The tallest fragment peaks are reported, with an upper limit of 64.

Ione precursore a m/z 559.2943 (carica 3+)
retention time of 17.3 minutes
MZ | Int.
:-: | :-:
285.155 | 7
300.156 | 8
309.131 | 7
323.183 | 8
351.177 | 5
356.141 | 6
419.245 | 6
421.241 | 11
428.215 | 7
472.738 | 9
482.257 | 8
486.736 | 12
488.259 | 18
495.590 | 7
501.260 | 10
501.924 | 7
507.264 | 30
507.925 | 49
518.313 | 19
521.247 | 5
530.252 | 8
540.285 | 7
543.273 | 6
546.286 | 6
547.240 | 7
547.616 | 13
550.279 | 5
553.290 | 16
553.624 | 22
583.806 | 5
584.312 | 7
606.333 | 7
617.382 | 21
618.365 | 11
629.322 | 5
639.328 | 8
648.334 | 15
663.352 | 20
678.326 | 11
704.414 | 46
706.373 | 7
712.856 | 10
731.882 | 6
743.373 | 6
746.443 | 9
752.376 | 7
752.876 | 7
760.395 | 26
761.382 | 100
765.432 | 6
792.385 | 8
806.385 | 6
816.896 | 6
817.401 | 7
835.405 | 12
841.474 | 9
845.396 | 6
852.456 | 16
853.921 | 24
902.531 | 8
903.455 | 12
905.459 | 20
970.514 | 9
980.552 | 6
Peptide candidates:
1. GVGHNLQEHSVVMIR	secure
Mods: none
Formula: C71H118N24O21S
Theoretical neutral mass: 1674.8624 Da
Precursor mass error: -0.8 ppm
Matched intensity: 43%
Bonds covered: 11 of 14
Species: Myxococcus xanthus
Residues the ladder does not order: L6-Q7, M13-R15
Labelled peaks:
309.131 → int(GHN)
323.183 → a4
351.177 → b4
419.245 → y3
421.241 → y7(2+)
486.736 → b9(2+)
488.259 → y12(3+)
507.264 → y13(3+)
518.313 → y4
521.247 → b10-H2O(2+)
530.252 → b10(2+)
540.285 → y14(3+)
553.290 → precursor-H2O(3+)
553.624 → precursor-NH3(3+)
606.333 → y10(2+)
617.382 → y5
629.322 → b12(2+)
663.352 → y11(2+)
704.414 → y6
706.373 → b7
731.882 → y12(2+)
760.395 → y13(2+)
817.401 → b8-H2O
835.405 → b8
841.474 → y7
970.514 → y8

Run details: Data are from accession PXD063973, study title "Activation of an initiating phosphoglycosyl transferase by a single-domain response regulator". The sample was taken from Myxococcus xanthus DK 1622. Recorded for this sample: strain: DK1622 background; material: cells. Cleaved with trypsin. Note that the data were acquired on Orbitrap Exploris 480 with HCD fragmentation.